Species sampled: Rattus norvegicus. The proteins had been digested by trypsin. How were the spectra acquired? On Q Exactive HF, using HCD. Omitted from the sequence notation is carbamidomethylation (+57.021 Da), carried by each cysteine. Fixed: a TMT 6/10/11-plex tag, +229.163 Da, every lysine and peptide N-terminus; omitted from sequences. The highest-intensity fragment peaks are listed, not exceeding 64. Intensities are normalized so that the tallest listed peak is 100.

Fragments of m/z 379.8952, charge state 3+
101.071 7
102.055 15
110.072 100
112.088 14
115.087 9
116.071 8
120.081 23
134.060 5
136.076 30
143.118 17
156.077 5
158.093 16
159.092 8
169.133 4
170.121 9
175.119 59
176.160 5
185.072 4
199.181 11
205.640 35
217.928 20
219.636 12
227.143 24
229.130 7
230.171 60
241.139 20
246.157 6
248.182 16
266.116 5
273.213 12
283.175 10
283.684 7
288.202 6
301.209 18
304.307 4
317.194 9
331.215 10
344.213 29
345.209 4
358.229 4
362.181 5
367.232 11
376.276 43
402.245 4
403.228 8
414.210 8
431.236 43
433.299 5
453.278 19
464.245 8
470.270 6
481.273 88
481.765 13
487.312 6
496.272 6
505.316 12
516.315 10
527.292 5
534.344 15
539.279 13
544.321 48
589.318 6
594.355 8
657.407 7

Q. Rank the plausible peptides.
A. NHLLNAAR [99%]

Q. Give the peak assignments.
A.
mz,ion
110.072,imm H
112.088,imm R-NH3
158.093,y(1)-NH3
175.119,y(1)
229.130,y(2)-NH3
230.171,intact tag
241.139,b(2)++
246.157,y(2)
317.194,y(3)
344.213,b(1)
402.245,b(5)-H2O++
414.210,y(4)-NH3
431.236,y(4)
453.278,a(2)
464.245,b(2)-NH3
481.273,b(2)
527.292,y(5)-NH3
544.321,y(5)
594.355,b(3)
657.407,y(6)